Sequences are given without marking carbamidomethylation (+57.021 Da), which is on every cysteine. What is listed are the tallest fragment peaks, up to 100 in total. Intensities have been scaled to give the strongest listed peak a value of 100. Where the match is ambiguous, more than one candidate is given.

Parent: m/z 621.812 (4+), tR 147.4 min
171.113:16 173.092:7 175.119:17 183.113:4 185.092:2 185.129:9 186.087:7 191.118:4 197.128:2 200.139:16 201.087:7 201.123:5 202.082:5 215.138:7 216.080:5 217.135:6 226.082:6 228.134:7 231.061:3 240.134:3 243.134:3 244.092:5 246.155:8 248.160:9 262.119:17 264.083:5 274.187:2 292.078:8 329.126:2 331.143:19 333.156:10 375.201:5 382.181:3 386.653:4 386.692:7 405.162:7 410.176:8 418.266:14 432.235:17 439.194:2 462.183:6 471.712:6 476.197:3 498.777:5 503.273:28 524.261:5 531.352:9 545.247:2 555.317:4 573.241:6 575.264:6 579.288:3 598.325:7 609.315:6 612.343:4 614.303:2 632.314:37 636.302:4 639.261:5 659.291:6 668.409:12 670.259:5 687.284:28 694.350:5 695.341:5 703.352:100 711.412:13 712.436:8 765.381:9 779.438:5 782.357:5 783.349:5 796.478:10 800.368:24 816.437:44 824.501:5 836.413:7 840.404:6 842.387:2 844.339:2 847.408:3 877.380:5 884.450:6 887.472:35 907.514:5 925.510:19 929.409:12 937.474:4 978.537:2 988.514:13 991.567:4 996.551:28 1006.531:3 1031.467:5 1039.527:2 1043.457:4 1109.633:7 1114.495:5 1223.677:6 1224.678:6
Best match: SNAHYNLQ(+0.98)NAFNLAEQHLGLTK - probable or SNAHYNLQN(+0.98)AFNLAEQHLGLTK - unlikely
Modifications: deamidation on Q8 | Molecular formula: C109H166N32O35 | Intensity explained: 30% | Protein: Spectrin beta chain, non-erythrocytic 1 (Sptbn1, Q62261) | Location: 228-249 | Taxon: Mus musculus | Order not shown by the fragments: S1-N2, A3-H4, G19-L20, T21-K22
Marked peaks for the leading candidate: {"y4-NH3++": 201.12, "b2": 202.08, "y2": 248.16, "int. NAF": 333.16, "int. FNL": 375.20, "a4": 382.18, "b4": 410.18, "y4": 418.27, "y9++": 498.78, "y5": 531.35, "a5": 545.25, "y10++": 555.32, "b5": 573.24, "y11++": 612.34, "a6": 659.29, "y6": 668.41, "b6-NH3": 670.26, "b6": 687.28, "y7-NH3": 779.44, "b7-H2O": 782.36, "b7-NH3": 783.35, "y7": 796.48, "b7": 800.37, "y8": 925.51, "b8": 929.41, "y9-H2O": 978.54, "y9": 996.55, "b9": 1043.46, "y10": 1109.63, "b10": 1114.50, "y11": 1223.68, "y11 isotope": 1224.68}

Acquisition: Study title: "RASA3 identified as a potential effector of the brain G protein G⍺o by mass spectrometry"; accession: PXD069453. Sample origin: Mus musculus. Experimental condition: material: whole brain lysate immunoprecipitate; treatment: anti-Gαo IP, GDP; dose: 100 µM nucleotide; extract: gel plug in-gel tryptic digest. Proteins were proteolysed with trypsin. Note that the instrument was Q Exactive Plus.